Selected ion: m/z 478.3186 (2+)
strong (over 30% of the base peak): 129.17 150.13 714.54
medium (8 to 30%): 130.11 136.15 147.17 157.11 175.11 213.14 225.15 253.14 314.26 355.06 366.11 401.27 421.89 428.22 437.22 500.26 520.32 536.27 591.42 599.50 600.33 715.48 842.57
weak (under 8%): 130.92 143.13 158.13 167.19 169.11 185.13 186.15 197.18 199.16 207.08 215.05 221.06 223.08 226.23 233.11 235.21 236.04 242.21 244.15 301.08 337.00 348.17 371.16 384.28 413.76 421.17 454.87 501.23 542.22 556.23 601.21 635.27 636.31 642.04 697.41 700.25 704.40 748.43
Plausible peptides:
1) IKDVVIIR - 99%
Error: +0.0 ppm; Matched intensity: 35%; Bond coverage: 6 of 7; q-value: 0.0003; Protein's organism: Mycolicibacterium smegmatis; Order taken from the database: none
Labelled peaks: 157.11 y1-H2O, 175.11 y1, 225.15 b2-NH3, 242.21 b2, 384.28 y3-NH3, 401.27 y3, 421.89 y7(2+), 500.26 y4, 501.23 y4 M+1, 599.50 y5, 600.33 y5 M+1, 697.41 y6-NH3, 714.54 y6, 715.48 y6 M+1, 842.57 y7

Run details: The sample originates from Mycolicibacterium smegmatis. The sample: material: whole cells; medium: Middlebrook 7H9; time: mid-exponential phase (OD600 0.8); genotype: nagA deletion mutant. The peptides result from digestion with trypsin. The data come from Orbitrap Fusion. MS2 resolution: low (0.5 m/z tolerance).